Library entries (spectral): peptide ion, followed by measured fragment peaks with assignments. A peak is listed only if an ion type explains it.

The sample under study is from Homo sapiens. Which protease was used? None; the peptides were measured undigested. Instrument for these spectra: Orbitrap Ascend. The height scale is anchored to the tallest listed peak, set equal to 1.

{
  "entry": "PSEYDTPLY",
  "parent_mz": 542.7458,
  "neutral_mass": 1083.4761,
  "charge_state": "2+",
  "data": [[136.076,0.83,"imm Y"],[182.081,0.71,"y1+"],[183.149,0.25,"internal PL-CO"],[185.093,0.05,"b2+"],[199.108,0.07,"internal TP"],[211.144,0.06,"internal PL"],[295.165,0.38,"y2+"],[296.124,0.07,"b3-H2O+"],[314.135,0.11,"b3+"],[392.220,0.16,"y3+"],[477.197,0.11,"b4+"],[493.270,0.06,"y4+"],[592.226,0.26,"b5+"],[675.262,1.00,"b6-H2O+"],[693.272,0.61,"b6+"],[875.413,0.12,"a8+"],[885.395,0.16,"b8-H2O+"],[903.411,0.23,"b8+"]]
}
Confidence: confident, 99%

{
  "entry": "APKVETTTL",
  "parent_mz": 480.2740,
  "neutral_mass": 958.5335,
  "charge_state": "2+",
  "data": [[132.102,0.82,"y1+"],[141.102,0.23,"a2+"],[169.097,0.10,"b2+"],[215.139,0.21,"y2-H2O+"],[233.150,0.92,"y2+"],[297.192,0.13,"b3+"],[313.679,0.07,"b6++"],[355.199,0.16,"b7-H2O++"],[396.261,0.15,"b4+"],[405.722,0.44,"b8-H2O++"],[458.259,0.08,"internal KVET"],[525.304,0.17,"b5+"],[555.310,0.10,"internal PKVET"],[626.352,0.56,"b6+"],[656.366,0.15,"internal PKVETT"],[709.388,0.75,"b7-H2O+"],[727.399,1.00,"b7+"],[791.453,0.23,"y7+"],[810.436,0.32,"b8-H2O+"],[888.501,0.10,"y8+"]]
}
Confidence: confident, 99%

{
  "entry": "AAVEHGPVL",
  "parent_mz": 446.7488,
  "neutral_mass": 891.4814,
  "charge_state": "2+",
  "data": [[110.071,0.13,"imm H"],[115.087,0.24,"a2+"],[132.102,0.37,"y1+"],[143.082,0.08,"b2+"],[231.170,0.05,"y2+"],[385.244,0.06,"y4+"],[480.256,0.06,"a5+"],[508.251,0.13,"b5+"],[522.304,0.22,"y5+"],[565.272,0.36,"b6+"],[633.337,0.07,"y6-H2O+"],[651.346,0.14,"y6+"],[732.404,0.05,"y7-H2O+"],[733.401,1.00,"a8+"],[750.415,0.63,"y7+"],[761.397,0.82,"b8+"],[821.453,0.16,"y8+"]]
}
Confidence: confident, 99%